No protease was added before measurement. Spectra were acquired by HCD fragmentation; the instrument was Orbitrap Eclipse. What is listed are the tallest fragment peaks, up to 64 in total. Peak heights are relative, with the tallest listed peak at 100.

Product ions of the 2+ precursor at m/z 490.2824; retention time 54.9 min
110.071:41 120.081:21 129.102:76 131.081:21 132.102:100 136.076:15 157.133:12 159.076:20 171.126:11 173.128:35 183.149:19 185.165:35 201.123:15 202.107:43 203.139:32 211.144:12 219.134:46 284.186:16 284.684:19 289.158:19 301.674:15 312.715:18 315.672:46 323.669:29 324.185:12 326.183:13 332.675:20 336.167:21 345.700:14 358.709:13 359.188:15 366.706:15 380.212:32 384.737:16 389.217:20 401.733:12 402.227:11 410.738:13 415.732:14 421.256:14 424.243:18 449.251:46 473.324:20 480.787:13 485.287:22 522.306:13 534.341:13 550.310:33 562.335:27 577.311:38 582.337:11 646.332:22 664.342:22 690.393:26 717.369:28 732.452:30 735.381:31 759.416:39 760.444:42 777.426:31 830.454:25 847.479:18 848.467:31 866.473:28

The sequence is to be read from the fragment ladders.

The neutral mass is 978.550 Da for the 2+ precursor at m/z 490.2824.

Starting from water plus a proton (19.018), the y series reads from the C-terminus:
y1 132.102: +113.084 = L/I
y2 203.139: +71.037 = A
y? 866.473: +663.334 = a gap, left open
End of the y ladder to MH+: 113.08 = L/I

From the N-terminus, the b series, with one proton (1.007) as its origin:
b2 211.144: +210.137 = possibly L/I + P
b4 449.251: +238.107 = possibly H + T
b5 562.335: +113.084 = L/I
b6 690.393: +128.058 = Q
b7 777.426: +87.033 = S
b8 848.467: +71.041 = A
Step from the last b ion to MH+ less water: 113.08 = L/I

Joining the ladders at b 211.144 and y 866.473: 97.05 = P

Combined: LP(238.107 Da)LQSAL. These steps give only the mass of each gap. Any L could be I.

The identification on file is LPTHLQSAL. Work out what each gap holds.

238.107 Da is TH, whose residues add up to 238.107.
Total: 978.550 Da calculated, 978.550 Da from the precursor.

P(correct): 99%
Identified fragments:
110.071: immonium H
132.102: y1
183.149: a2
203.139: y2
211.144: b2
336.167: internal PTH
345.700: b6²⁺
380.212: b7-H2O²⁺
389.217: b7²⁺
415.732: b8-H2O²⁺
421.256: a4
449.251: b4
534.341: a5
562.335: b5
577.311: internal PTHLQ
664.342: internal PTHLQS
690.393: b6
759.416: b7-H2O
777.426: b7
830.454: b8-H2O
848.467: b8
866.473: y8